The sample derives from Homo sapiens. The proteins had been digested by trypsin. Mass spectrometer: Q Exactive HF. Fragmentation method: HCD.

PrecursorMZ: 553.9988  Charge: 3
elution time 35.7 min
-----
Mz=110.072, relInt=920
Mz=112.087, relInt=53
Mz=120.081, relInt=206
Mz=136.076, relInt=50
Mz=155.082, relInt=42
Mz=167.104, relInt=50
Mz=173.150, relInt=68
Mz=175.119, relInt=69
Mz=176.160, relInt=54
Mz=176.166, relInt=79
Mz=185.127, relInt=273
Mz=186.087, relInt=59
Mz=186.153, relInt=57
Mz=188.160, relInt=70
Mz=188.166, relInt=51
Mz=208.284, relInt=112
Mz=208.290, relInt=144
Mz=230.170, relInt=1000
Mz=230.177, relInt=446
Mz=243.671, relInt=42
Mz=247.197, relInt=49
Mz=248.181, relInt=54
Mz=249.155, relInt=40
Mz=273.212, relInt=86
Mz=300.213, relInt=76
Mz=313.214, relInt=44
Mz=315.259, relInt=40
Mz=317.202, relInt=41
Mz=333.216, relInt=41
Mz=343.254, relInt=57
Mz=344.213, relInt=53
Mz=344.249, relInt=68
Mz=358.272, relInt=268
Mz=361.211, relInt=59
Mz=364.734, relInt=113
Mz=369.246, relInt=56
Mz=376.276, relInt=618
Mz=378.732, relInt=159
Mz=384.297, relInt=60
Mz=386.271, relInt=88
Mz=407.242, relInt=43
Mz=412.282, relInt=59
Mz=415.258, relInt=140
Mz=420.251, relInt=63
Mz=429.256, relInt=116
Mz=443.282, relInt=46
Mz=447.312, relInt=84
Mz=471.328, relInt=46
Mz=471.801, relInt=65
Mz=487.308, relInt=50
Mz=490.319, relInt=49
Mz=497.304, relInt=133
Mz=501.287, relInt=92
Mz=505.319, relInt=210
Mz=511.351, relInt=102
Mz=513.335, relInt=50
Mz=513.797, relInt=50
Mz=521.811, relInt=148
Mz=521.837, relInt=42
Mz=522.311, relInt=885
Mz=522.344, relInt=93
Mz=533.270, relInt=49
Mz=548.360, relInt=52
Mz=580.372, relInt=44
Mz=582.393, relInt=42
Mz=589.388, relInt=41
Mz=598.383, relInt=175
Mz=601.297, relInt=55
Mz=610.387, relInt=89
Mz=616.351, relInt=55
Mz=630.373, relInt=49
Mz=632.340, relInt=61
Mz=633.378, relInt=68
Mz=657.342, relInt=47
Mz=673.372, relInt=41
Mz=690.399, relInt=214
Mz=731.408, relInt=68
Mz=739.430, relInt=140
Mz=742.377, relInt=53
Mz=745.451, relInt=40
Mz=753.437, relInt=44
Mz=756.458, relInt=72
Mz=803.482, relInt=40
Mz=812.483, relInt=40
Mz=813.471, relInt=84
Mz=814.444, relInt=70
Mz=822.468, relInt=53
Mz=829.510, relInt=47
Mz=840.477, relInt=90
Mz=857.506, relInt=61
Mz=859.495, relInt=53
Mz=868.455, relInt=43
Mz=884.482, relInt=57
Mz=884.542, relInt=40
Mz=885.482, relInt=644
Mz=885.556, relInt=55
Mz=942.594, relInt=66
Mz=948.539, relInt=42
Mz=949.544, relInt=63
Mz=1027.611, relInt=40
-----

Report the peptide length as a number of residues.
10 amino acid residues.

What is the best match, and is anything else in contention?
[TMT6plex]-RQLETLGQEK[TMT6plex]
Probability: 0.99
Not ruled out: nothing close

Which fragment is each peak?
112.09 immonium R-NH3; 230.17 tag ion; 249.16 b2-NH3++; 376.28 y1; 378.73 b4++; 386.27 b1; 420.25 b5-H2O++; 429.26 b5++; 487.31 y2-H2O; 497.30 b2-NH3; 505.32 y2; 610.39 b3-NH3; 616.35 y3-NH3; 633.38 y3; 673.37 y4-NH3; 690.40 y4; 739.43 b4-NH3; 756.46 b4; 803.48 y5; 829.51 a5; 840.48 b5-NH3; 857.51 b5; 1027.61 b7

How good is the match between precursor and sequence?
Error +1.5 ppm vs. calculated m/z 553.9980.

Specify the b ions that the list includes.
b1, b4, b5 and b7.

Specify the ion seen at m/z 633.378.
The signal at m/z 633.378 is annotated y3: the last 3 residues (QEK), charge 1+.

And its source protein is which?
Keratin, type II cytoskeletal 8 (KRT8, P05787), residues 149 to 158.